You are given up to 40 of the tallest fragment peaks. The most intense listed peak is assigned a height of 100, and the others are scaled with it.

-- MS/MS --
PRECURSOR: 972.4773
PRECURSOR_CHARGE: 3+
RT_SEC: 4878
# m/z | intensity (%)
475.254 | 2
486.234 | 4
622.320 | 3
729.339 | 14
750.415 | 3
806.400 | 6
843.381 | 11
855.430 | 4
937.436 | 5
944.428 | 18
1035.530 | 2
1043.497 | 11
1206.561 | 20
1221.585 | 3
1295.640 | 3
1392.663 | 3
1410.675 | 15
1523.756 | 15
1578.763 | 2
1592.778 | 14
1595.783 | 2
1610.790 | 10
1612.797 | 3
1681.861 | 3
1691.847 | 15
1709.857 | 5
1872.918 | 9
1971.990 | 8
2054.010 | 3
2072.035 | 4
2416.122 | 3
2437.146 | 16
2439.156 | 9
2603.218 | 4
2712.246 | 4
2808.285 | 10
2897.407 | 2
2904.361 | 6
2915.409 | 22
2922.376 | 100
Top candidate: TPLYFKPGMPYDISVYVTNPDDSPAK
Confidence: 99%
Modifications: none; Theoretical neutral mass: 2914.4099 Da; Share of listed intensity explained: 53%; Bonds covered: 13 of 25; Neutral mass: 2914.410 Da
Interpreted peaks: precursor = 2915.409, y11 = 1206.561, y9 = 944.428, b15-H2O = 1691.847, b12 = 1410.675, b13 = 1523.756, y7 = 729.339, b14-H2O = 1592.778, y10 = 1043.497, y8 = 843.381, b14 = 1610.790, b16 = 1872.918, b17 = 1971.990, b15 = 1709.857, b15++ = 855.430, y13 = 1392.663, b11 = 1295.640, b6 = 750.415, b5 = 622.320, a15 = 1681.861, b9 = 1035.530, b4 = 475.254

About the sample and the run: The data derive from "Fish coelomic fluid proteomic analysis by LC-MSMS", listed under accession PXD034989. Digestion enzyme: trypsin. MS instrument: timsTOF Pro.